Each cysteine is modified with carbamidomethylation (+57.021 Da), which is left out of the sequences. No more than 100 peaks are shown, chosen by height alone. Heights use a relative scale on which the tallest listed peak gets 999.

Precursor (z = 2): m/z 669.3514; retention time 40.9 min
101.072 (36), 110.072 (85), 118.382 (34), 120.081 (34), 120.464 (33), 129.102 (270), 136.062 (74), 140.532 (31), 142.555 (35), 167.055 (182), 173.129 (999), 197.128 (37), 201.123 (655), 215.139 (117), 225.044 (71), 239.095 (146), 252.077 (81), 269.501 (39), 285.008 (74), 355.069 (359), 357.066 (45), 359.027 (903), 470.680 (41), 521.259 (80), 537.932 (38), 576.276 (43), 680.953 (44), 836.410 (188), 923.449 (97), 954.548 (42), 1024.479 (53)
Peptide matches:
* TVITSPAFTGSEK: 0.90
PTMs: none; Monoisotopic mass: 1336.6874 Da; Cleavages seen: 5 of 12; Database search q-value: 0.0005; Observed mass: 1336.688 Da; Residues whose order the peaks leave open: T1-V2, P6-F8, T9-K13
Annotated peaks: 173.129 is a2+; 201.123 is b2+; 129.102 is y1-H2O+; 836.410 is y8+; 215.139 is internal IT; 923.449 is y9+; 521.259 is y5+; 1024.479 is y10+; 197.128 is internal IT-H2O; 120.081 is immonium F

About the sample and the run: Proteomics-type runs of Bacillus samples. Experimental condition: organism: Bacillus sp. The digesting enzyme was trypsin.